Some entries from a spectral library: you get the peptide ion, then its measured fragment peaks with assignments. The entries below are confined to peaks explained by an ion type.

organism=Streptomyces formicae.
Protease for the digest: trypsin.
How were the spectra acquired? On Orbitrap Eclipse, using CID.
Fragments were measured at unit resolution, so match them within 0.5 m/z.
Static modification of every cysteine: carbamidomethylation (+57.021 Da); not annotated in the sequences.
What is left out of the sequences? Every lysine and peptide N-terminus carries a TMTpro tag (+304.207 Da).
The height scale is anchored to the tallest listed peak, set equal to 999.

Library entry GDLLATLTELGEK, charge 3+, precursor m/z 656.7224
	m/z 451.34 intensiteit 348 <y1>
	m/z 452.24 intensiteit 80 <y1 isotope>
	m/z 485.82 intensiteit 81 <b7-H2O 2+>
	m/z 494.83 intensiteit 881 <b7 2+>
	m/z 545.32 intensiteit 51 <b8 2+>
	m/z 580.32 intensiteit 205 <y2>
	m/z 581.35 intensiteit 75 <y2 isotope>
	m/z 600.78 intensiteit 414 <b9-H2O 2+>
	m/z 619.37 intensiteit 65 <y3-H2O>
	m/z 637.41 intensiteit 350 <y3>
	m/z 638.37 intensiteit 159 <y3 isotope>
	m/z 666.88 intensiteit 128 <b10 2+>
	m/z 695.40 intensiteit 226 <b11 2+>
	m/z 703.44 intensiteit 34 <b4>
	m/z 750.57 intensiteit 99 <y4>
	m/z 759.41 intensiteit 56 <b12 2+>
	m/z 774.49 intensiteit 29 <b5>
	m/z 988.62 intensiteit 999 <b7>
	m/z 989.58 intensiteit 413 <b7 isotope>
Conf.: firm

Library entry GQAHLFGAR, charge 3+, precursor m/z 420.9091
	m/z 175.12 intensiteit 47 <y1>
	m/z 303.11 intensiteit 100 <y3>
	m/z 349.65 intensiteit 999 <b4 2+>
	m/z 362.18 intensiteit 21 <b1>
	m/z 386.17 intensiteit 49 <y7 2+>
	m/z 406.33 intensiteit 488 <b5 2+>
	m/z 450.25 intensiteit 689 <y4 or y8 2+>
	m/z 479.85 intensiteit 88 <b6 2+>
	m/z 490.27 intensiteit 89 <b2>
	m/z 508.31 intensiteit 52 <b7 2+>
	m/z 543.32 intensiteit 26 <b3-H2O>
	m/z 543.83 intensiteit 75 <b8 2+>
	m/z 561.30 intensiteit 420 <b3>
	m/z 562.31 intensiteit 67 <b3 isotope>
	m/z 563.36 intensiteit 636 <y5>
	m/z 564.35 intensiteit 174 <y5 isotope>
	m/z 698.43 intensiteit 36 <b4>
Conf.: firm